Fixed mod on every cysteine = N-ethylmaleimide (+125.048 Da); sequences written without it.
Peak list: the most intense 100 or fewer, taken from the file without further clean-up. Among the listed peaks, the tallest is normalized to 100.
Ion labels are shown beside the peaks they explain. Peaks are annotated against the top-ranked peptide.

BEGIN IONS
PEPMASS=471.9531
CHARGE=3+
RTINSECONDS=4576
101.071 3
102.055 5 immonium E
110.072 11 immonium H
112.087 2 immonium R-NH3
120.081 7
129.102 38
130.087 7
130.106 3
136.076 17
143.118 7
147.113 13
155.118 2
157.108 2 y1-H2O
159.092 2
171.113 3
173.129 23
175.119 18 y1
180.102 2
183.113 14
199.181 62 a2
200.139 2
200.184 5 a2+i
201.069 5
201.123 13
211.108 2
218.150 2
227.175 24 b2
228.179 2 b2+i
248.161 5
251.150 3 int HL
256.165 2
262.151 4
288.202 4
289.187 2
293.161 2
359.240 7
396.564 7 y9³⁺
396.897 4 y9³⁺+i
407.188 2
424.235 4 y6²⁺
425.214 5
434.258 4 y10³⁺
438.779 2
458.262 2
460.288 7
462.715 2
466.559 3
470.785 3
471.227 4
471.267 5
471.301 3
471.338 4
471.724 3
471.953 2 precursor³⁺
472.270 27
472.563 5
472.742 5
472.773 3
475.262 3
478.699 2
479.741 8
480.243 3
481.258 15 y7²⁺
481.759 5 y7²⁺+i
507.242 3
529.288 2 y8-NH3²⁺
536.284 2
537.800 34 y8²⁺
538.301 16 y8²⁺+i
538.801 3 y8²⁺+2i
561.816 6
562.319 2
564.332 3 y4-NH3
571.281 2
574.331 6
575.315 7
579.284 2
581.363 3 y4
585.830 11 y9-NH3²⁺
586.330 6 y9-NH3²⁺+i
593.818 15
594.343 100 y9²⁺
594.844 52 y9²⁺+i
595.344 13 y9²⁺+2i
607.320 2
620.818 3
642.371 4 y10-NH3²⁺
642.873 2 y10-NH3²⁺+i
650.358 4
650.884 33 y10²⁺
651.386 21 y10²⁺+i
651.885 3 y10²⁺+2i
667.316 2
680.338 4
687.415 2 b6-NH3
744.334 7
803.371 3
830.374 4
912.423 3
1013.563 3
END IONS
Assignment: LLLLNHEHLRR
Conf.: 0.99
Modified residues: none; Bond coverage: 7 of 10; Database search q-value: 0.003; Observed mass: 1412.837 Da

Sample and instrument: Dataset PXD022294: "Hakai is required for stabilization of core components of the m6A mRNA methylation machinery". The sample was sourced from Drosophila melanogaster. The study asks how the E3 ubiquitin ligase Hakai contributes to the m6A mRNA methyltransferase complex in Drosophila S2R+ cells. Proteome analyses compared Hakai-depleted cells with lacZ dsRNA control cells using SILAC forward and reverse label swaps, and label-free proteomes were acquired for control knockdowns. Conditions of this sample: strain: S2R+; material: cells; genotype: control knockdown (lacZ dsRNA). The peptides come from proteins digested with trypsin. Acquired on Q Exactive Plus with HCD.